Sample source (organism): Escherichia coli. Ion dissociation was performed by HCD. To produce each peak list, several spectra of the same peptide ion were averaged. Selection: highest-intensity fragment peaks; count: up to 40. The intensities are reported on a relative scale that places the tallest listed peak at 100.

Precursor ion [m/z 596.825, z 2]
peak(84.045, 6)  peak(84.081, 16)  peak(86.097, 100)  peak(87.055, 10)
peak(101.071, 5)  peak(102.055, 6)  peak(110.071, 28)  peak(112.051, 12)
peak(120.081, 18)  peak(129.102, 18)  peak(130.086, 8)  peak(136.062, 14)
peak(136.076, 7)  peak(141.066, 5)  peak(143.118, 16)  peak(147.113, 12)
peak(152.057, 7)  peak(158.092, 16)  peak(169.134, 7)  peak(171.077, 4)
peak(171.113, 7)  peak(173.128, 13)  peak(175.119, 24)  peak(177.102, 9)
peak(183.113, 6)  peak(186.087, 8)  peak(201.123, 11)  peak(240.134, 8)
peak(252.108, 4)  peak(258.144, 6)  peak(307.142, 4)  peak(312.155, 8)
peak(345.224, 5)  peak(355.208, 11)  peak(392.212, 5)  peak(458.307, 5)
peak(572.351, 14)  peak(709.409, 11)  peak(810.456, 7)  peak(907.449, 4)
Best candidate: Q(-17.03)SLATHNIAVR (99%)
Theoretical neutral mass: 1191.6360 Da
Share of listed intensity explained: 63%
Backbone bonds with an ion: 7 of 10
Order not fixed by the main ion series: Q1-L3, A9-V10
Marked peaks:
mz,ion
175.119,y1 +R
345.224,y3 +AV
458.307,y4 +I
572.351,y5 +N
709.409,y6 +H
355.208,y6^2
810.456,y7 +T
312.155,b3 +Q(-17.03)SL
158.092,y1-17
84.045,a1
171.077,a2
143.118,internal AV-28
171.113,internal AV
173.128,internal SL-28
183.113,internal SL-18
201.123,internal SL
252.108,internal HN
86.097,immonium L/I
87.055,immonium N
110.071,immonium H